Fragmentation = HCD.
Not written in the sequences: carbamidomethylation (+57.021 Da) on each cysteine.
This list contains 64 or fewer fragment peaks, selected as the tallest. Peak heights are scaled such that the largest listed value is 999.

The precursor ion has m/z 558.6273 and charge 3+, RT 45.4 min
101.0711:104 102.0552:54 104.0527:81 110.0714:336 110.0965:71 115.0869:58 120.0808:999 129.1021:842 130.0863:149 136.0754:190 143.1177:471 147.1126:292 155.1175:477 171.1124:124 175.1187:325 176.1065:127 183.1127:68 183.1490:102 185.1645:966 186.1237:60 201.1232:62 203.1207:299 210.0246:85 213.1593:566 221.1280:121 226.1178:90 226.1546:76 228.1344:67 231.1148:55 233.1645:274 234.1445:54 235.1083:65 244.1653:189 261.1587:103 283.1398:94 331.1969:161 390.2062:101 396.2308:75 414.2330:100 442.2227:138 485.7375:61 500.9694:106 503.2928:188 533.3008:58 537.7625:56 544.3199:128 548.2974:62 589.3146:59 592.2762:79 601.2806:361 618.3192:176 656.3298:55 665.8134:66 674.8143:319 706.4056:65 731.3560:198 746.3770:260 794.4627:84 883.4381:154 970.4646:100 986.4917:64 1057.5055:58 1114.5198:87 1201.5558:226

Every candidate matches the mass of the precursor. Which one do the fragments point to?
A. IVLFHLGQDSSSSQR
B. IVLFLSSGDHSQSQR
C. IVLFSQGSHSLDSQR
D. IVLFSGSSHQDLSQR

D
Tally of matched b and y ions: 7 for A, 7 for B, 9 for C and 16 for D.

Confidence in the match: 99%
Fragment assignments:
- Imm-Q, 101.0711
- Imm-H, 110.0714
- Imm-F, 120.0808
- y1, 175.1187
- internal LS-H2O, 183.1127
- a2, 185.1645
- internal LS, 201.1232
- b2, 213.1593
- internal LF-CO, 233.1645
- internal FS, 235.1083
- internal LF, 261.1587
- y3, 390.2062
- y7²⁺, 442.2227
- y8²⁺, 485.7375
- y4, 503.2928
- y11-H2O²⁺, 592.2762
- y11²⁺, 601.2806
- y5, 618.3192
- y12-H2O²⁺, 665.8134
- y12²⁺, 674.8143
- y13²⁺, 731.3560
- y6, 746.3770
- y7, 883.4381
- y8, 970.4646
- y9, 1057.5055
- y10, 1114.5198
- y11, 1201.5558